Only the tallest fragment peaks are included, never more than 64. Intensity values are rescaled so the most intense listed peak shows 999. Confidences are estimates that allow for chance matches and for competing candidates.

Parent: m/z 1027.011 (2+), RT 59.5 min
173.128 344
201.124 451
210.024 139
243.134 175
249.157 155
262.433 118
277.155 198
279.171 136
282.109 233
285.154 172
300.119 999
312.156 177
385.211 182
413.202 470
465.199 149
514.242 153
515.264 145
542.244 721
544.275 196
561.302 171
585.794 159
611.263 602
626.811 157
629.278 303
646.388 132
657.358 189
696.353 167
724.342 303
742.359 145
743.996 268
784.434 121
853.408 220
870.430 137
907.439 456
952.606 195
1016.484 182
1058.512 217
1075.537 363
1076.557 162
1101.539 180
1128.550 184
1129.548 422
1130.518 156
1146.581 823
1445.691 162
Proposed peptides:
1. LYIGNLSENAAPSDLESIF (0.90)
Chemical formula: C92H141N21O32 | Calculated monoisotopic mass: 2052.0052 Da | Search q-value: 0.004 | Protein: Insulin-like growth factor 2 mRNA-binding protein 3 (IGF2BP3, O00425) | Residues: 4-22 | Species: Homo sapiens | Neutral mass: 2052.007 Da | Residues the ladder does not order: L1-Y2, I3-N5, L6-A10, P12-D14, L15-S17, I18-F19
Assigned peaks: 249.16 -> a2; 277.16 -> b2; 279.17 -> y2; 282.11 -> int. PSD-H2O; 285.15 -> int. IGN; 300.12 -> int. PSD; 413.20 -> int. PSDL; 542.24 -> int. PSDLE; 544.28 -> b5-NH3; 561.30 -> b5; 629.28 -> int. PSDLES; 657.36 -> b6-NH3; 907.44 -> y8; 1058.51 -> b10-NH3; 1075.54 -> b10; 1129.55 -> b11-NH3; 1146.58 -> b11; 1445.69 -> b14

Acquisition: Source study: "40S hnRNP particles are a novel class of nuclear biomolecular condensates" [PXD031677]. Sample from Homo sapiens. Proteolytic enzyme: trypsin.